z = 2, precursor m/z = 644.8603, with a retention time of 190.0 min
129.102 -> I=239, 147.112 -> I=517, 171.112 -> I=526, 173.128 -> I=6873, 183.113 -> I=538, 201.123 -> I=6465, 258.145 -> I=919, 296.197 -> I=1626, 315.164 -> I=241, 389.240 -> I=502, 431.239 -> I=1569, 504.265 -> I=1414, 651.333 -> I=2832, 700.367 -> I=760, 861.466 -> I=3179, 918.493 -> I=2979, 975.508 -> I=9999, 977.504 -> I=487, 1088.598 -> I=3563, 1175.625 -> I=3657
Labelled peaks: 129.10 y1-H2O, 147.11 y1, 171.11 internal-LG, 173.13 a2, 183.11 b2-H2O, 201.12 b2, 258.15 y2-H2O, 296.20 b3-H2O, 315.16 internal-SLGG, 389.24 y3, 431.24 y7^2+, 504.27 y4, 651.33 y5, 861.47 y7, 918.49 y8, 975.51 y9, 1088.60 y10, 1175.63 y11
Sequence: ISLGGPIFDIEK (confidence 0.99)
Monoisotopic mass: 1287.7075 Da; Precursor error: -1.1 ppm; Matched intensity: 97%; Bond coverage: 9 of 11; Source protein: Glutamate--tRNA ligase (gltX, Q88LF6); Protein's organism: Pseudomonas putida; Neutral mass: 1287.706 Da; Order not fixed by the main ion series: P6-I7, I10-E11

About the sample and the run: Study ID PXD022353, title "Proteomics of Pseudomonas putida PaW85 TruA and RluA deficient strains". The sample analysed here came from Pseudomonas putida KT2440. Sample details: strain: PaW85 (KT2440 isogenic); material: whole cells; genotype: truA deletion; medium: M9 glucose + casamino acids; time: mid-log phase. The proteins underwent trypsin digestion. Analysis was carried out on LTQ Orbitrap XL.